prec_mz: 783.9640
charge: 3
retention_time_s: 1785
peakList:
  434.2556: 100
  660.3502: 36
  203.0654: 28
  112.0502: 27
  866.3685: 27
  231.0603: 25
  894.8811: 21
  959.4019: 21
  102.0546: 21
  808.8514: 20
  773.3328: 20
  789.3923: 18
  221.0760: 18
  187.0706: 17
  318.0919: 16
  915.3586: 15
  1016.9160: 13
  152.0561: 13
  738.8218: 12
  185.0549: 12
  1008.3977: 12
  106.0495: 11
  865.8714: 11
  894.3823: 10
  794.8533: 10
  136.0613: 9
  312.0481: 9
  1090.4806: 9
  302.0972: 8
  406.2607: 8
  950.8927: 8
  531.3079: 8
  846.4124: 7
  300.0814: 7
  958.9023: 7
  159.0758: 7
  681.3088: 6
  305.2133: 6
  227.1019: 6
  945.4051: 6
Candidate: (tmtpro)-EPEEGEDDRDS(ph)ANGEDDS
How sure: almost certain, 98%
PTMs: a TMTpro tag on the N-terminus and phosphorylation on S11
Elemental formula: C81[13C]7H134N23[15N]2O48P
Calculated mass: 2348.8726 Da
Share of listed intensity explained: 67%
Backbone bonds with an ion: 10 of 17
Precursor neutral mass: 2348.870 Da
Stretches of unproven order: E6-D7, D8-R9, S11-D16
Fragment ions: y1 at 106.0495; y2 at 221.0760; b1 at 434.2556; b2 at 531.3079; b3 at 660.3502; b4 at 789.3923; b5 at 846.4124; b7 at 1090.4806; b9 2+ at 681.3088; b10 2+ at 738.8218; y2-H2O at 203.0654; y3-H2O at 318.0919; b11-H3PO4 2+ at 773.3328; b12-H3PO4 2+ at 808.8514; b13-H3PO4 2+ at 865.8714; b14-H3PO4 2+ at 894.3823; b15-H3PO4 2+ at 958.9023; a1 at 406.2607; int EG-CO at 159.0758; int EG at 187.0706; int PE at 227.1019; int DD at 231.0603; int GED at 302.0972; immonium E at 102.0546; whole tag at 305.2133

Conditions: The sample: fraction: 1. The proteins underwent trypsin digestion. Fragmentation used: HCD.